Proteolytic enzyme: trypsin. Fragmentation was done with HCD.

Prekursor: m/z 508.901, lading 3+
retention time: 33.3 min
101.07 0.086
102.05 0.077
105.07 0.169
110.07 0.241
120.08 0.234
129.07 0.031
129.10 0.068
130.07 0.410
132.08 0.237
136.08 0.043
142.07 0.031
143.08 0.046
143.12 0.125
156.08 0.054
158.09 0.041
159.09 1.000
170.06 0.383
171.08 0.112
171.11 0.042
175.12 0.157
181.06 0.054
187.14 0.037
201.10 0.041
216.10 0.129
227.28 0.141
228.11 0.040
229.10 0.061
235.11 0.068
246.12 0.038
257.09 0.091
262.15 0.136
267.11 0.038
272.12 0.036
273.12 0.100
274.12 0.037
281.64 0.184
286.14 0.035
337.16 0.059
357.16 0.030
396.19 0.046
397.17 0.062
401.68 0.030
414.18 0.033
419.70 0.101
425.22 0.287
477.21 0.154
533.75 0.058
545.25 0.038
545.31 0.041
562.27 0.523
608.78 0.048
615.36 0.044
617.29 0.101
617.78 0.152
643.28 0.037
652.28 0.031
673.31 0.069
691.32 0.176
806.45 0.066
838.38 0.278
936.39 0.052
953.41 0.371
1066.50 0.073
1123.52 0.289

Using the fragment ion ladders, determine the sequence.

Neutral precursor mass: 1523.681 Da, from m/z 508.901 at charge 3+.

y series from the C-terminal end, starting value H2O + H+ (19.018):
y1 175.12: +156.10 = R
y2 262.15: +87.03 = S
y3 425.22: +163.07 = Y
y4 562.27: +137.05 = H
y5 691.32: +129.05 = E
y6 838.38: +147.06 = F
y7 953.41: +115.03 = D
y8 1066.50: +113.09 = L/I
y9 1123.52: +57.02 = G
Delta (MH+ - last y): 401.17 = an open gap

Putting the steps together: [401.17 Da]GLDFEHYSR. This is not a full sequence. L = Leu or Ile.

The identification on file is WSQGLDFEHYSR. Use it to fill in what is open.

401.17 Da is WSQ, whose residues add up to 401.170.
Calculated mass 1523.679 Da; observed 1523.681 Da.

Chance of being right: 99%
Peak annotations:
175.12  y1
262.15  y2
425.22  y3
562.27  y4
281.64  y4(2+)
691.32  y5
838.38  y6
419.70  y6(2+)
953.41  y7
477.21  y7(2+)
1066.50  y8
533.75  y8(2+)
1123.52  y9
274.12  b2
158.09  y1-NH3
545.25  y4-NH3
673.31  y5-H2O
337.16  y5-H2O(2+)
936.39  y7-NH3
617.29  y10-H2O(2+)
617.78  y10-NH3(2+)
246.12  a2
143.12  internal GL-CO
171.11  internal GL
216.10  internal SQ
267.11  internal EH
273.12  internal SQG
286.14  internal GLD
414.18  internal FEH
101.07  imm Q
102.05  imm E
110.07  imm H
120.08  imm F
136.08  imm Y
159.09  imm W